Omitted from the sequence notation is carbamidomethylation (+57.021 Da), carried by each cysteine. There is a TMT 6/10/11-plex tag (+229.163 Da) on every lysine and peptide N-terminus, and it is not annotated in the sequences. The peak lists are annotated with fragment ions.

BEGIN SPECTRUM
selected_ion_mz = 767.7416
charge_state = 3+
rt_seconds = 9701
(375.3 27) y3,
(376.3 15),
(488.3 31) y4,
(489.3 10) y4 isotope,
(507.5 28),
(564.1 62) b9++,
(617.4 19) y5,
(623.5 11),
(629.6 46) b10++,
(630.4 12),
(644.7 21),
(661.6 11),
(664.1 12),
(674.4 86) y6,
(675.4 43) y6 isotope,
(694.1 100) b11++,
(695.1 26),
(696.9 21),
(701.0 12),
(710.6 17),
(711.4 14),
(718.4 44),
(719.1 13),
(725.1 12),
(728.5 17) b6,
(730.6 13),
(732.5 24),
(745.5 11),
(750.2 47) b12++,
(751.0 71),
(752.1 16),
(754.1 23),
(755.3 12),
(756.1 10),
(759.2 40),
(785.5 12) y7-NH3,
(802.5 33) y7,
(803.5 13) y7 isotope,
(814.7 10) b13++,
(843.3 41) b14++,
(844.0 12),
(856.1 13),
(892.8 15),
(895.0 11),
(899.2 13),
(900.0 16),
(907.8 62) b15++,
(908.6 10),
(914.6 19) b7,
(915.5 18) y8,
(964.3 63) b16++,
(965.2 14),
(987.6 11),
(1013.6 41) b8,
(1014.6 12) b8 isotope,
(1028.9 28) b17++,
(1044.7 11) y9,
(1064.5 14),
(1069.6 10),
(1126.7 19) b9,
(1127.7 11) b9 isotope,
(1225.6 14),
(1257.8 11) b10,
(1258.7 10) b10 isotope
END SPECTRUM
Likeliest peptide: AGGLAEWVLMELQGEIEAR, 0.99
Elemental formula: C99[13C]4H166N25[15N]O31S | Calculated monoisotopic mass: 2300.2038 Da | Precursor error: -0.3 ppm | Explained intensity: 58% | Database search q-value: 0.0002 | Precursor neutral mass: 2300.203 Da

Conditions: Biological source: Homo sapiens. Cleaved with trypsin. Spectra were acquired by CID fragmentation; the instrument was Orbitrap Fusion Lumos. Fragment tolerance: 0.5 m/z.